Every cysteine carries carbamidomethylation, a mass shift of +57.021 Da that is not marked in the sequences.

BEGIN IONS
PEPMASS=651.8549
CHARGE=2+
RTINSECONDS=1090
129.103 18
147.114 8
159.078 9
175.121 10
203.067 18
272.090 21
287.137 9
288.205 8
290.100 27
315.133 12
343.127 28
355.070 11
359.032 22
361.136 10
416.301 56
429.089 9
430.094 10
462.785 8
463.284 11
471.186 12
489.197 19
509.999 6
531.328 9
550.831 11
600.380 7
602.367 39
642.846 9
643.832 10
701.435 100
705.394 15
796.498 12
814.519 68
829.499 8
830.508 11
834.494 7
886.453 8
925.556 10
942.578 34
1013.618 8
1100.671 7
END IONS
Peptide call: SDSAQIVADIRK (confident)
Theoretical neutral mass: 1301.6939 Da
Error: +1.0 ppm
Cleavages seen: 9 of 11
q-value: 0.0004
From protein: DNA-binding protein SMUBP-2 (IGHMBP2, P38935)
Residues: 287-298
Protein's organism: Homo sapiens
Precursor neutral mass: 1301.695 Da
Residues whose order the peaks leave open: S1-D2, I10-R11
Assignments: y1 at 147.114, y3 at 416.301, y4 at 531.328, y5 at 602.367, y6 at 701.435, y7 at 814.519, y8 at 942.578, y9 at 1013.618, y10^2 at 550.831, b2 at 203.067, b3 at 290.100, b4 at 361.136, b5 at 489.197, y1-H2O at 129.103, y8-NH3 at 925.556, y8-H2O^2 at 462.785, y8-NH3^2 at 463.284, b3-H2O at 272.090, b4-H2O at 343.127, b5-H2O at 471.186, internal-SA at 159.078, internal-SAQ at 287.137

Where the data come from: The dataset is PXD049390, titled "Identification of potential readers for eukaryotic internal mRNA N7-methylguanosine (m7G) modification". Species sampled: Homo sapiens. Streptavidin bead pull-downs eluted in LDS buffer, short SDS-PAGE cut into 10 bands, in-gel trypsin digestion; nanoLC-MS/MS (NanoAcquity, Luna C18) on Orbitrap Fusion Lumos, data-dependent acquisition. Sample details: strain: HepG2; material: cell lysate; extract: biotinylated RNA probe streptavidin pull-down; fraction: gel band 03. Digest: trypsin. Instrument used: Orbitrap Fusion Lumos.